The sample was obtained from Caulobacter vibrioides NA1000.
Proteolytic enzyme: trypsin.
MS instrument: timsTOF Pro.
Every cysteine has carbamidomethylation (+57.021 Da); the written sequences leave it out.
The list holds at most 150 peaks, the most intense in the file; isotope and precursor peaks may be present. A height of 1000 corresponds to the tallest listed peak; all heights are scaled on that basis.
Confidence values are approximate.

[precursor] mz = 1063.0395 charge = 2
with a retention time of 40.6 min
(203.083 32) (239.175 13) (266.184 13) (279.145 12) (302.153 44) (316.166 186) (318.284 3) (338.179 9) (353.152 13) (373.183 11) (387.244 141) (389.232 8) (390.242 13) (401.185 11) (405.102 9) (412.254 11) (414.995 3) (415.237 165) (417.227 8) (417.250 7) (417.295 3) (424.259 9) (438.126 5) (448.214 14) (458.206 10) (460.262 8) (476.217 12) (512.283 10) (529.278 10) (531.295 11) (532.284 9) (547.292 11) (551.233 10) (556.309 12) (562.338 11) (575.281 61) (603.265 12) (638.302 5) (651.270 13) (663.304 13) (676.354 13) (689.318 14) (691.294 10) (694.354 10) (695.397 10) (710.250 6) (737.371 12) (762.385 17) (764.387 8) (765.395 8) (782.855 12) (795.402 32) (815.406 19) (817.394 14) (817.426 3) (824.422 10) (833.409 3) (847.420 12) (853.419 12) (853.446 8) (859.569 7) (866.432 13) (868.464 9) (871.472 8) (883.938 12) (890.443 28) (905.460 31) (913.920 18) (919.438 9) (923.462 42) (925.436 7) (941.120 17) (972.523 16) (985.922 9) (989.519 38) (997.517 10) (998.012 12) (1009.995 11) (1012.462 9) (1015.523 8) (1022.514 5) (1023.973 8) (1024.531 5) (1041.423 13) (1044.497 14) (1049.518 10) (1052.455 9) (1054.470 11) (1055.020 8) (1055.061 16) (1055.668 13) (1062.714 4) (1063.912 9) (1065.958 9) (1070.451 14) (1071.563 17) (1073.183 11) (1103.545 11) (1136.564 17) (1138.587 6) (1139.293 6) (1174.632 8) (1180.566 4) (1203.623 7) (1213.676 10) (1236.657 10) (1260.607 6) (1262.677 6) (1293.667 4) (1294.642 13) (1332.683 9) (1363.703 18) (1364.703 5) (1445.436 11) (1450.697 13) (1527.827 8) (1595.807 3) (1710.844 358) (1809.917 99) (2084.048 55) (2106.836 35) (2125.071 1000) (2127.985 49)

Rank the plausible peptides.
MALVPYSAGVNVGATYADAVR
Confidence: secure, 99%

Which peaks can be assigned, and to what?
2125.071: p+, 1710.844: y17+, 316.166: b3+, 415.237: b4+, 387.244: a4+, 1809.917: y18+, 575.281: PYSAGV internal, 923.462: y9+, 989.519: b10+, 203.083: b2+, 795.402: y7+, 905.460: y18++, 890.443: b9+, 815.406: b8-H2O+, 1363.703: y14+, 762.385: b7+, 1136.564: y11+, 676.354: y6-H2O+, 866.432: y8+, 998.012: y20++ isotope, 847.420: y17-NH3++, 476.217: PYSAG internal, 1103.545: b11+, 531.295: y5+, 694.354: y6+, 997.517: y20++, 512.283: b5+, 1364.703: y14+ isotope, 1022.514: y10+, 833.409: b8+, 1595.807: y16-H2O+

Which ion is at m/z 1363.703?
The peak at m/z 1363.703 is y14+: the last 14 residues (AGVNVGATYADAVR), charge 1+.

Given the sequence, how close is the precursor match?
-1.4 ppm, based on a calculated m/z of 1063.0410.

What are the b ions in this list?
b2, b3, b4, b5, b7, b8, b9, b10 and b11.

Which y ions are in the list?
y5, y6, y7, y8, y9, y10, y11, y14, y17, y18 and y20.